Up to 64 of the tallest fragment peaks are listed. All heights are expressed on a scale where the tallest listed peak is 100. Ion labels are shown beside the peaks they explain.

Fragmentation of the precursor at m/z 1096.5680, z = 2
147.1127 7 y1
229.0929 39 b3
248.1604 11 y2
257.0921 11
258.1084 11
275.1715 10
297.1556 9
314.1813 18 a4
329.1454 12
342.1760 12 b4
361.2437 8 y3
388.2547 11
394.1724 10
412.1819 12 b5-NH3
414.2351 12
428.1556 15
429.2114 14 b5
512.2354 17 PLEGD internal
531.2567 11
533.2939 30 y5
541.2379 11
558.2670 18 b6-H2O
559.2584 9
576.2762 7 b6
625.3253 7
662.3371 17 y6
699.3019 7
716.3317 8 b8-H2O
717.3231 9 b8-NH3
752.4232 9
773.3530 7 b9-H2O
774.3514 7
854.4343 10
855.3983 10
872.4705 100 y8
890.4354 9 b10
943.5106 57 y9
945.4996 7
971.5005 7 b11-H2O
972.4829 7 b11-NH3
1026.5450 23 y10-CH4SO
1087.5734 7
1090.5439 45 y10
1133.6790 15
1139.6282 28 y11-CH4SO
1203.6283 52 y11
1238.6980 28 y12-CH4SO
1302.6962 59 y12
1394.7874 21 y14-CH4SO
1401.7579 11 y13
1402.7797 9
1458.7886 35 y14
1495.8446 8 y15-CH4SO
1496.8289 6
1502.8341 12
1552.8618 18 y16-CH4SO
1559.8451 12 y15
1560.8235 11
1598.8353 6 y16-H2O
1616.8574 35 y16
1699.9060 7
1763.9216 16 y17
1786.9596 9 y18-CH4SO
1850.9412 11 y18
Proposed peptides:
1. GGNLSFGTGVVIM(ox)APLEGDITK (very strong)
Modified residues: oxidation on M13; Theoretical neutral mass: 2191.1195 Da; Mass error: +0.9 ppm; Backbone bonds with an ion: 17 of 21; Protein: Uncharacterized protein (B9G79_09075, A0A1Z3NDC5); Protein positions: 111-132; Species: Bdellovibrio bacteriovorus; Measured neutral mass: 2191.121 Da

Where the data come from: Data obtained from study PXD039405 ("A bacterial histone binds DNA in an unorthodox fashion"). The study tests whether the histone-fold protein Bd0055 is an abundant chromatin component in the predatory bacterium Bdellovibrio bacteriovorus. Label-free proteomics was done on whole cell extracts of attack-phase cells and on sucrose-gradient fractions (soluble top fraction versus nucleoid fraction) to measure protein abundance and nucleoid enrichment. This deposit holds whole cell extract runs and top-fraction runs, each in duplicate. Protease used: trypsin. Note that fragmentation was by HCD.